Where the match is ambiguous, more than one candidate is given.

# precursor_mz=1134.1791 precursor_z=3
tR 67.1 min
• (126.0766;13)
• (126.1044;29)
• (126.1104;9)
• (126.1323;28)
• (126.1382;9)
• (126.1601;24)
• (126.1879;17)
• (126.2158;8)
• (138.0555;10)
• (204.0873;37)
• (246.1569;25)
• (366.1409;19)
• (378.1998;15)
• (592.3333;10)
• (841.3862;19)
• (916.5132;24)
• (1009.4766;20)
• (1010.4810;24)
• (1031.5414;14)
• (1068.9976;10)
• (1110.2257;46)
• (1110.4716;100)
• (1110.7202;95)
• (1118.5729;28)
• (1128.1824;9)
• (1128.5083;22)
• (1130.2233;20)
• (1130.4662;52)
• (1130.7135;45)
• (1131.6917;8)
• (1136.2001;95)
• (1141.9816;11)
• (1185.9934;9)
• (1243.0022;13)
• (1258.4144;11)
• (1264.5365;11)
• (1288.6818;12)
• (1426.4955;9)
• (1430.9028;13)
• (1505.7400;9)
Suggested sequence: STSENKEEDMLSGTEADAGC[+57.0215]GLSDPNLTLSSGK [0.90]
Chemical formula: C135H222N38O60S2; Monoisotopic mass: 3399.4930 Da; Precursor error: +6.6 ppm; Explained intensity: 19%; Backbone bonds with an ion: 8 of 32; Species: Mus musculus
Ion assignments:
• (126.0766;13) <n/a>
• (126.1044;29) <n/a>
• (126.1104;9) <n/a>
• (126.1323;28) <n/a>
• (126.1382;9) <n/a>
• (126.1601;24) <n/a>
• (126.1879;17) <n/a>
• (126.2158;8) <n/a>
• (138.0555;10) <n/a>
• (204.0873;37) <n/a>
• (246.1569;25) <n/a>
• (366.1409;19) <n/a>
• (378.1998;15) <y4>
• (592.3333;10) <y6>
• (841.3862;19) <n/a>
• (916.5132;24) <y9>
• (1009.4766;20) <n/a>
• (1010.4810;24) <n/a>
• (1031.5414;14) <y10>
• (1068.9976;10) <y22(2+)>
• (1110.2257;46) <n/a>
• (1110.4716;100) <n/a>
• (1110.7202;95) <n/a>
• (1118.5729;28) <y11>
• (1128.1824;9) <p-H2O(3+)>
• (1128.5083;22) <p-NH3(3+)>
• (1130.2233;20) <n/a>
• (1130.4662;52) <n/a>
• (1130.7135;45) <n/a>
• (1131.6917;8) <n/a>
• (1136.2001;95) <n/a>
• (1141.9816;11) <b22(2+)>
• (1185.9934;9) <n/a>
• (1243.0022;13) <b24(2+)>
• (1258.4144;11) <n/a>
• (1264.5365;11) <b11>
• (1288.6818;12) <y13>
• (1426.4955;9) <n/a>
• (1430.9028;13) <n/a>
• (1505.7400;9) <y15>

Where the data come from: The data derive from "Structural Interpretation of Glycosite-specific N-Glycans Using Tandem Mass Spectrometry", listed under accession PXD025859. The sample: organism: Mus musculus; material: brain; treatment: untreated; extract: MAX glycopeptide enrichment. Protease for the digest: trypsin. Peptides were fragmented with HCD and the spectra were recorded on Orbitrap Fusion Lumos.